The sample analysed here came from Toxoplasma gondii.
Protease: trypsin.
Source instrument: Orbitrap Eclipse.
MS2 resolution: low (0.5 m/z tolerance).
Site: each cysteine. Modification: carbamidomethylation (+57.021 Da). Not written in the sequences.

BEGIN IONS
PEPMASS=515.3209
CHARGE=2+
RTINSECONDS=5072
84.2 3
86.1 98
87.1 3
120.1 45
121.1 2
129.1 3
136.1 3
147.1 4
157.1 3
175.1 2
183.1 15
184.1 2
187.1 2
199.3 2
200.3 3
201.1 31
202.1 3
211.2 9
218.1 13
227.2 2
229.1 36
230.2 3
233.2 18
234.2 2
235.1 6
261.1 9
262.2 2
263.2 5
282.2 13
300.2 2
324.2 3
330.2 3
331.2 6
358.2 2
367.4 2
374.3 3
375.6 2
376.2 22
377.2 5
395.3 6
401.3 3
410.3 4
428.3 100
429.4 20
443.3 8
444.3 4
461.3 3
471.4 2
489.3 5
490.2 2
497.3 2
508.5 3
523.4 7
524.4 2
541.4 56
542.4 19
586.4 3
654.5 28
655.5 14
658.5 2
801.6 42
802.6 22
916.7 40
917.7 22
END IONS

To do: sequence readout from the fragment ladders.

The precursor sits at m/z 515.3209 with charge 2+, so the neutral mass is 1028.627 Da.

Stepping through the y ions from the C-terminus, beginning from water plus a proton (19.018):
y1 147.1: +128.1 = K/Q
y2 218.1: +71.0 = A
y3 331.2: +113.1 = L/I
y4 428.3: +97.1 = P
y5 541.4: +113.1 = L/I
y6 654.5: +113.1 = L/I
y7 801.6: +147.1 = F
y8 916.7: +115.1 = D
Last y -> MH+ (whole peptide): 112.9 = L/I

b series, N-terminal end first, starting from the mass of a proton (1.007):
b2 229.1: +228.1 = a mass that would fit D + L/I, or E + V, or M + P, or N + N
b3 376.2: +147.1 = F
b4 489.3: +113.1 = L/I

The peptide that matches is IDFILPLAK, with a calculated mass of 1028.627 Da. Telling L from I or K from Q takes more than these masses.

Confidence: 0.99
Marked peaks:
428.3 y4
541.4 y5
120.1 Imm-F
801.6 y7
916.7 y8
229.1 b2
201.1 a2
654.5 y6
917.7 y8 iso1
802.6 y7 iso1
376.2 b3
429.4 y4 iso1
542.4 y5 iso1
655.5 y6 iso1
218.1 y2
211.2 b2-H2O
523.4 y5-H2O
331.2 y3
377.2 b3 iso1
489.3 b4
410.3 y4-H2O
147.1 y1
129.1 y1-H2O
200.3 y2-H2O
401.3 y7^2+
461.3 a4
471.4 b4-H2O
358.2 b3-H2O